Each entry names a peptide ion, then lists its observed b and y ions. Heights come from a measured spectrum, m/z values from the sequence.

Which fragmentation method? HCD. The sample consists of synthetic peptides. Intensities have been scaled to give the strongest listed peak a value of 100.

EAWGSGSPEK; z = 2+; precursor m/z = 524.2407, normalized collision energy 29
147.113 6 [y1]; 201.087 10 [b2]; 276.155 2 [y2]; 373.208 28 [y3]; 387.166 2 [b3];
424.201 14 [y8²⁺]; 444.188 2 [b4]; 460.240 6 [y4]; 517.262 21 [y5]; 604.294 29 [y6];
661.315 100 [y7]; 847.394 34 [y8]; 918.432 3 [y9]

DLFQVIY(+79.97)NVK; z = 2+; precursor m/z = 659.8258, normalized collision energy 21
147.113 10 [y1]; 229.118 30 [b2]; 246.181 3 [y2]; 360.224 7 [y3]; 376.187 28 [b3];
472.236 14 [y7²⁺]; 504.245 28 [b4]; 545.770 100 [y8²⁺]; 602.312 2 [y9²⁺]; 603.254 22 [y4];
603.314 25 [b5]; 716.338 79 [y5]; 815.406 76 [y6]; 943.465 29 [y7]; 959.427 4 [b7];
1073.470 2 [b8]; 1090.533 16 [y8]; 1172.539 9 [b9]

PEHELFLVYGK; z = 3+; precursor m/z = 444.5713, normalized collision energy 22
147.113 5 [y1]; 204.134 18 [y2]; 233.637 12 [y4²⁺]; 247.106 11 [b4²⁺]; 290.179 12 [y5²⁺];
303.648 44 [b5²⁺]; 363.713 6 [y6²⁺]; 364.162 8 [b3]; 367.198 70 [y3]; 377.182 36 [b6²⁺];
433.724 20 [b7²⁺]; 466.266 100 [y4]; 483.258 5 [b8²⁺]; 493.204 35 [b4]; 579.350 83 [y5];
606.288 55 [b5]; 617.827 5 [y10²⁺]; 726.419 54 [y6]; 753.357 66 [b6]; 839.503 4 [y7];
866.441 30 [b7]; 965.509 5 [b8]

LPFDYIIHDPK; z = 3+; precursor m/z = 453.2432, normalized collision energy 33
147.113 18 [y1]; 211.144 5 [b2]; 244.166 100 [y2]; 359.193 2 [y3]; 473.239 3 [b4];
496.251 7 [y4]; 557.782 3 [b9²⁺]; 574.293 1 [y9²⁺]; 609.336 6 [y5]; 622.819 2 [y10²⁺];
636.303 15 [b5]; 722.420 3 [y6]; 749.387 6 [b6]; 885.483 3 [y7]; 1000.510 4 [y8];
1147.578 2 [y9]

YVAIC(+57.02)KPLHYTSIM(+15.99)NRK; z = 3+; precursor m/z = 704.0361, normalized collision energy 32
147.113 16 [y1]; 263.139 67 [b2]; 303.214 2 [y2]; 334.176 44 [b3]; 417.257 4 [y3];
473.265 2 [b8²⁺]; 514.763 5 [y8²⁺]; 541.794 5 [b9²⁺]; 564.292 4 [y4]; 583.293 15 [y9²⁺];
623.326 2 [b10²⁺]; 639.835 5 [y10²⁺]; 677.376 5 [y5]; 688.361 47 [y11²⁺]; 752.409 20 [y12²⁺];
764.408 15 [y6]; 832.439 42 [b7]; 865.456 29 [y7]; 888.966 25 [y14²⁺]; 924.485 100 [y15²⁺];
974.019 9 [y16²⁺]; 982.498 5 [b16²⁺]; 1028.519 20 [y8]; 1082.582 4 [b9]; 1165.578 11 [y9];
1278.662 2 [y10]; 1375.715 24 [y11]

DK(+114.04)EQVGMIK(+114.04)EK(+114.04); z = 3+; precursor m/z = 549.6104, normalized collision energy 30
261.156 32 [y1]; 308.140 6 [b4²⁺]; 316.672 2 [y3²⁺]; 357.674 4 [b5²⁺]; 358.172 11 [b2];
373.214 7 [y4²⁺]; 386.185 7 [b6²⁺]; 390.198 25 [y2]; 438.734 5 [y5²⁺]; 467.245 4 [y6²⁺];
487.215 12 [b3]; 615.273 35 [b4]; 632.336 100 [y3]; 714.342 15 [b5]; 745.420 47 [y4];
771.363 46 [b6]; 876.461 24 [y5]; 902.404 38 [b7]; 933.482 27 [y6]; 1015.488 7 [b8];
1032.551 5 [y7]

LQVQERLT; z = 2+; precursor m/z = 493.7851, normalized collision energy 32
120.066 3 [y1]; 233.150 1 [y2]; 242.150 43 [b2]; 323.680 1 [y5²⁺]; 341.218 3 [b3];
377.714 2 [b6²⁺]; 389.251 7 [y3]; 518.293 13 [y4]; 646.352 39 [y5]; 745.420 100 [y6];
754.421 2 [b6]; 873.479 10 [y7]

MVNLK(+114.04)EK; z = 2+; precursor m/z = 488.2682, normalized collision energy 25
147.113 6 [y1]; 231.116 26 [b2]; 276.155 5 [y2]; 345.159 12 [b3]; 373.214 4 [y5²⁺];
422.748 5 [y6²⁺]; 458.243 2 [b4]; 518.293 17 [y3]; 631.377 13 [y4]; 700.381 4 [b5];
745.420 100 [y5]; 829.424 1 [b6]; 844.489 19 [y6]

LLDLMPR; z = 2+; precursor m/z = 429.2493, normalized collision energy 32
175.119 16 [y1]; 227.175 41 [b2]; 272.172 13 [y2]; 342.202 9 [b3]; 403.212 11 [y3];
516.296 47 [y4]; 631.323 100 [y5]; 744.407 29 [y6]

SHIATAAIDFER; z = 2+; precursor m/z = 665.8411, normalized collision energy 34
175.119 31 [y1]; 225.098 100 [b2]; 338.182 31 [b3]; 409.219 6 [b4]; 451.230 18 [y3];
566.257 2 [y4]; 581.304 1 [b6]; 622.325 3 [y11²⁺]; 652.341 2 [b7]; 679.341 3 [y5];
750.378 6 [y6]; 821.415 9 [y7]; 922.463 17 [y8]; 993.500 39 [y9]; 1106.584 29 [y10]

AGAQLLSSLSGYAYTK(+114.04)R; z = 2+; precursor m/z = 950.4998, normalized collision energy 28
175.119 16 [y1]; 200.103 11 [b3]; 328.162 25 [b4]; 417.257 4 [y2]; 441.246 40 [b5];
518.305 11 [y3]; 554.330 25 [b6]; 641.362 10 [b7]; 681.368 16 [y4]; 728.394 6 [b8];
752.405 22 [y5]; 915.468 17 [y6]; 972.490 45 [y7]; 1059.522 76 [y8]; 1172.606 28 [y9];
1259.638 47 [y10]; 1346.670 100 [y11]; 1459.754 42 [y12]; 1572.838 12 [y13]